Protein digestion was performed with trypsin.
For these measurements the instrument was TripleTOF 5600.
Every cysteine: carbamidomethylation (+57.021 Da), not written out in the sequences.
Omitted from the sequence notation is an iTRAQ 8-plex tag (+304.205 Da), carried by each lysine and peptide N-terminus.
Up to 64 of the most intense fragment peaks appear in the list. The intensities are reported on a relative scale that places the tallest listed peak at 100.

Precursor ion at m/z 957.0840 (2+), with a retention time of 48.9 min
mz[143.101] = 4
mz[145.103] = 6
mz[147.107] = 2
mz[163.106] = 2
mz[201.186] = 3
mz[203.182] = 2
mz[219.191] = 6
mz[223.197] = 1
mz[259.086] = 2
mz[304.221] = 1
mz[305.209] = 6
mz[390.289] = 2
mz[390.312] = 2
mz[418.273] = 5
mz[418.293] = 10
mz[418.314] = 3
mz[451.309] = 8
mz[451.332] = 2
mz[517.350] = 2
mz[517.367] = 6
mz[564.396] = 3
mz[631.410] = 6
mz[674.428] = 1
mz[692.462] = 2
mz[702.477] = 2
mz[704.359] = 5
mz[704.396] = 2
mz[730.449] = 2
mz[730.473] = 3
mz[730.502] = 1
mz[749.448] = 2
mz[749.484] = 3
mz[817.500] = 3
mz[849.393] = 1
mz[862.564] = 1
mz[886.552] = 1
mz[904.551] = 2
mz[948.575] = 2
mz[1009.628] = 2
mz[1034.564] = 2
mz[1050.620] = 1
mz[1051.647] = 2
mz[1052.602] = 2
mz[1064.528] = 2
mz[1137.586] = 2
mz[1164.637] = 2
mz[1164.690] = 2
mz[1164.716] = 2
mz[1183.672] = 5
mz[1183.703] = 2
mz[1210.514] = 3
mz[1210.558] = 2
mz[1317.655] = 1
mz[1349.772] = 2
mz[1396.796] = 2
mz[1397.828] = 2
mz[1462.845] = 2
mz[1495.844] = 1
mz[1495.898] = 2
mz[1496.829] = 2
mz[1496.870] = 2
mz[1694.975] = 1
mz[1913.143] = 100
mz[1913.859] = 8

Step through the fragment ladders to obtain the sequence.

Charge 2+ and m/z 957.0840 put the neutral mass of the precursor at 1912.153 Da.

y ions in order from the C-terminus, measured from water plus a proton (19.018):
y2 564.396: +545.378 = perhaps K(+304.21) + L/I (order unknown)
y3 692.462: +128.066 = Q
y4 749.484: +57.022 = G
y5 862.564: +113.080 = L/I
y6 1009.628: +147.064 = F
y8 1183.703: +174.075 = a gap consistent with S + S
y10 1396.796: +213.093 = perhaps N + V (order unknown)
Intact peptide (MH+) less the final y ion: 516.36 = perhaps L/I + V, after taking off the terminal +304.21 (order unknown)

From a start of one proton (1.007), the b ions read from the N-terminal end:
b1 418.293: +417.286 = L/I with the terminal +304.21
b2 517.367: +99.074 = V
b3 631.410: +114.043 = N
b4 730.473: +99.063 = V
b5 817.500: +87.027 = S
b6 904.551: +87.051 = S
b8 1164.690: +260.139 = perhaps F + L/I, or L/I + M(+15.99) (order unknown)
b10 1349.772: +185.082 = perhaps A + N, or G + Q (order unknown)
b11 1462.845: +113.073 = L/I
Difference between MH+ less water and the last b ion: 432.31 = K(+304.21)

IVNVSSFLGQLK, calculated mass 1912.161 Da, is the peptide that was matched. These steps cannot tell L from I.

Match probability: 0.99
Matched peaks:
564.396 → y2
692.462 → y3
749.484 → y4
862.564 → y5
1009.628 → y6
1183.703 → y8
1396.796 → y10
1495.898 → y11
418.293 → b1
517.367 → b2
631.410 → b3
730.473 → b4
817.500 → b5
904.551 → b6
1164.690 → b8
1349.772 → b10
1462.845 → b11
1034.564 → b7-NH3
702.477 → a4
948.575 → parent-NH3²⁺
305.209 → cleaved tag